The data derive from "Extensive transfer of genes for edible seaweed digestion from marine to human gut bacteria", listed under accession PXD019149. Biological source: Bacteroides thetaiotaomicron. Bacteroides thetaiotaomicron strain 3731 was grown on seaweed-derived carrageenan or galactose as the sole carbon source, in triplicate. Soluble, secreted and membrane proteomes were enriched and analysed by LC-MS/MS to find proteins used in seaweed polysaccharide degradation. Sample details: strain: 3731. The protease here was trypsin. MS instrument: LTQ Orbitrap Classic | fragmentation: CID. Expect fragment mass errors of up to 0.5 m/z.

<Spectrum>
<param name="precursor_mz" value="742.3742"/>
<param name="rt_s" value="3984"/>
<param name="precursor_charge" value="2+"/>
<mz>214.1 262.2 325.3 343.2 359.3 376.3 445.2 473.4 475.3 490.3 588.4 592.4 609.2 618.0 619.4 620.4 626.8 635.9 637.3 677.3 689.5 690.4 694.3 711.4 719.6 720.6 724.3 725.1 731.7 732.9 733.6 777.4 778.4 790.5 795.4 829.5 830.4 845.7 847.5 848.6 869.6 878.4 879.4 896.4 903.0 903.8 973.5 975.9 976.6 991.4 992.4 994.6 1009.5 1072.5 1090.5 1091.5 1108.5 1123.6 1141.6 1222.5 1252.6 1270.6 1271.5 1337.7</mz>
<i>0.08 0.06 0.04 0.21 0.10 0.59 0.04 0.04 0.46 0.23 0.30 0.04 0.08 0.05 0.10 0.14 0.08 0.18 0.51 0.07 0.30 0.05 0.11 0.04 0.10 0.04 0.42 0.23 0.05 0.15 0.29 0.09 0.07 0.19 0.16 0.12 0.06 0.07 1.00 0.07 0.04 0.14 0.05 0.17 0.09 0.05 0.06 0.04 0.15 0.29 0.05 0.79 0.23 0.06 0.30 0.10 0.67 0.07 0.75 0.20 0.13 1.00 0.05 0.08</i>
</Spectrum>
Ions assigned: b2 (214.1); y2 (262.2); b3-H2O (325.3); b3 (343.2); y3 (376.3); y4 (475.3); b4 (490.3); y5 (588.4); b5-H2O (619.4); b5-NH3 (620.4); y11++ (635.9); b5 (637.3); b6-NH3 (677.3); y6 (689.5); y6 iso1 (690.4); b6 (694.3); parent-H2O++ (733.6); b7-H2O (777.4); y7 (790.5); b7 (795.4); y8-H2O (829.5); y8 (847.5); y8 iso1 (848.6); b8-H2O (878.4); b8 (896.4); y9 (994.6); b9 (1009.5); b10-H2O (1090.5); b10-H2O iso1 (1091.5); b10 (1108.5); y10-H2O (1123.6); y10 (1141.6); y11-H2O (1252.6); y11 (1270.6); y11 iso1 (1271.5); b12 (1337.7)
Putative peptide: NVEFFGTTLVNDK (0.99)
Monoisotopic mass: 1482.7355 Da
Source protein: Biopolymer transport protein ExbD/TolR (BatF92_33550, A0A139JTP0)
Position in protein: 110-122